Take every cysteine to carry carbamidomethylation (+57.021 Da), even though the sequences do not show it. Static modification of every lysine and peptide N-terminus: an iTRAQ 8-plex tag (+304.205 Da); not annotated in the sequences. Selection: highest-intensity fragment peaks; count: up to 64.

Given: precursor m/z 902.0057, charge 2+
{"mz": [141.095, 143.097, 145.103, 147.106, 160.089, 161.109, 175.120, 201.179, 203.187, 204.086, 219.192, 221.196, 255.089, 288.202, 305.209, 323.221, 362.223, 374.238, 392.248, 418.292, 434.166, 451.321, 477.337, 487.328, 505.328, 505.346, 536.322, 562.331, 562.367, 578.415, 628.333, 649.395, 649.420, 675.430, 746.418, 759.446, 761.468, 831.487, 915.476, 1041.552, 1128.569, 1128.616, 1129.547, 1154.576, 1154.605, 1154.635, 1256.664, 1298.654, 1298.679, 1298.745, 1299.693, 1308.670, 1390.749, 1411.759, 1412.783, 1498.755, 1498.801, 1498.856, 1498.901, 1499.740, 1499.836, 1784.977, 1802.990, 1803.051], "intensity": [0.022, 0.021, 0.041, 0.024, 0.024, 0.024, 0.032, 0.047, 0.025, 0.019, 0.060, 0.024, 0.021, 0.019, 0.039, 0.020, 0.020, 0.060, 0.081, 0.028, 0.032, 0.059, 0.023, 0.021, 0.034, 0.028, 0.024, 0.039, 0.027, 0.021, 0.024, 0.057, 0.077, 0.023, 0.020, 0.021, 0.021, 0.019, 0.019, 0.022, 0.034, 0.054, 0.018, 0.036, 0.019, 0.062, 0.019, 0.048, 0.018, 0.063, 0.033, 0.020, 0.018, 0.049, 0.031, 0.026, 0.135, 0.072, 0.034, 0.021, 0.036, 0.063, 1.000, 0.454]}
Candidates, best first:
1. SIGISNYDIFLTR (fairly confident, 90%)
Modifications: only the fixed ones
Molecular formula: C75[13C]7H131N20[15N]O24
Precursor error: +4.8 ppm
Share of listed intensity explained: 12%
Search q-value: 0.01
Precursor neutral mass: 1801.997 Da
Residues whose order the peaks leave open: G3-I4, N6-D8, F10-T12
Fragment assignments:
  175.120 y1
  536.322 y4
  649.395 y5
  1041.552 y8
  1128.569 y9
  1298.679 y11
  1411.759 y12
  392.248 b1
  505.328 b2
  675.430 b4
  1154.605 b8
  746.418 y6-H2O
  477.337 a2

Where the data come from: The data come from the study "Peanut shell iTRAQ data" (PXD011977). Origin (species): Arachis hypogaea. Recorded for this sample: run type: fraction series; material: shell; extract: high-pH reversed-phase peptide fraction; itraq channels: mixed treatment conditions. Digestion protease: trypsin. The spectra were recorded on TripleTOF 5600.